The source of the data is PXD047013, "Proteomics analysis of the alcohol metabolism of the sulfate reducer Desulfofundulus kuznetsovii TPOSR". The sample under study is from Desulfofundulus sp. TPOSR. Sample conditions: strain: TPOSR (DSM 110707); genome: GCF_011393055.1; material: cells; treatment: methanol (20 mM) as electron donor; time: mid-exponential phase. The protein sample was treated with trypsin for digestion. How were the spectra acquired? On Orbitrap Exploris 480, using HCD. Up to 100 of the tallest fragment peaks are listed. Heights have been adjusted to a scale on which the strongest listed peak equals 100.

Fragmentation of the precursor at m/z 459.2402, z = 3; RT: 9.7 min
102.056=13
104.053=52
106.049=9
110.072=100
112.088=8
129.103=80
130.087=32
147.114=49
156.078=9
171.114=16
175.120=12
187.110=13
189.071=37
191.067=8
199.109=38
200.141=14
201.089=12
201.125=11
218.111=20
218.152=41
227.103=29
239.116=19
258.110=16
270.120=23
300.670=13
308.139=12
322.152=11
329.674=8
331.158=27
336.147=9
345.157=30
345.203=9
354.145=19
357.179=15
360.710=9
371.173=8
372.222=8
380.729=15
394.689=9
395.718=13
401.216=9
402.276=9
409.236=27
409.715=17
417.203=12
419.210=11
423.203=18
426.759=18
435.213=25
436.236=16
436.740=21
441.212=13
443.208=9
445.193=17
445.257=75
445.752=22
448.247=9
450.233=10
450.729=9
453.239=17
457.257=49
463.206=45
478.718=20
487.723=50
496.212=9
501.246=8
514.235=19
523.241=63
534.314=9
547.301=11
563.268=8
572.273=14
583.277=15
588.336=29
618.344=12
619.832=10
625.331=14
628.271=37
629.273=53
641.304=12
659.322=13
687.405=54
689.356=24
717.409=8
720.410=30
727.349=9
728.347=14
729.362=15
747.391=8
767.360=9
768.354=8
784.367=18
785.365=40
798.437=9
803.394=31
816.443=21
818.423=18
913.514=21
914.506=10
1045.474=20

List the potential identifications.
HTSHPEVGEAIAK (prob. 99%)

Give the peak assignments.
immonium E at 102.06; immonium H at 110.07; y1-H2O at 129.10; y1-NH3 at 130.09; y1 at 147.11; y2-H2O at 200.14; y2-NH3 at 201.13; y2 at 218.15; b2 at 239.12; int GEA at 258.11; b3-H2O at 308.14; int SHP at 322.15; b6-H2O++ at 336.15; b6++ at 345.16; int VGEA at 357.18; b7++ at 394.69; y4 at 402.28; b8++ at 423.20; a4 at 435.21; b4-H2O at 445.19; y9-H2O++ at 448.25; parent-H2O+++ at 453.24; y9++ at 457.26; b4 at 463.21; b9-H2O++ at 478.72; b9++ at 487.72; b10-H2O++ at 514.24; b10++ at 523.24; int PEVGEA at 583.28; y6 at 588.34; y12++ at 619.83; y7 at 687.41; y8-H2O at 798.44; y8 at 816.44; y9 at 913.51; b10 at 1045.47

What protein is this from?
ATP synthase subunit alpha (atpA, A0A1M6HP06, Desulfofundulus thermosubterraneus), residues 469 to 481.

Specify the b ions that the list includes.
b2, b4, b6, b7, b8, b9 and b10.

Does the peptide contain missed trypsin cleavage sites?
None present.